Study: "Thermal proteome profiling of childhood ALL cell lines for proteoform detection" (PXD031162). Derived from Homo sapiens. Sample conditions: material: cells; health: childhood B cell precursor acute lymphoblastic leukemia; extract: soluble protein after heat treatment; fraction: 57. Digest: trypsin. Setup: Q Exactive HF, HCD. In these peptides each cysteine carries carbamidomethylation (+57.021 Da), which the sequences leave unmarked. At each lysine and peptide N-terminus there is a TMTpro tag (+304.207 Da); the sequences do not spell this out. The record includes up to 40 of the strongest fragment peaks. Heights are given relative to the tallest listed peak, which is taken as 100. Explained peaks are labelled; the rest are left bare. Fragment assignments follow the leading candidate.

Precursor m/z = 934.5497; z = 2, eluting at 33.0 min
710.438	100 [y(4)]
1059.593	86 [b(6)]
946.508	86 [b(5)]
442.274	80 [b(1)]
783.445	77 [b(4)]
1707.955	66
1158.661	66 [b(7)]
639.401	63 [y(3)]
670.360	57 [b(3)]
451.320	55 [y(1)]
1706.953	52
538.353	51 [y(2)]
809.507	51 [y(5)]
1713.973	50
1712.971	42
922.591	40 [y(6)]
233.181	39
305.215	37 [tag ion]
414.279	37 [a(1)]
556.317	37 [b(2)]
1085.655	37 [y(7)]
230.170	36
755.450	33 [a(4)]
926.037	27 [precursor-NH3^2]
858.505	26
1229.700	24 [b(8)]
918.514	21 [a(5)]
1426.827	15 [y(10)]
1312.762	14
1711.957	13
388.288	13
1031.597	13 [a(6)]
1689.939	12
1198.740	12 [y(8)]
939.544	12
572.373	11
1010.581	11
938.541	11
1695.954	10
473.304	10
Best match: HNNLYLVATSK (very high, 99%)
PTMs: only the fixed ones; Formula: C72[13C]14H140N18[15N]4O23; Error: +1.9 ppm; Backbone bonds with an ion: 10 of 10; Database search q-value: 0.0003; Species: Homo sapiens; Residues the ladder does not order: none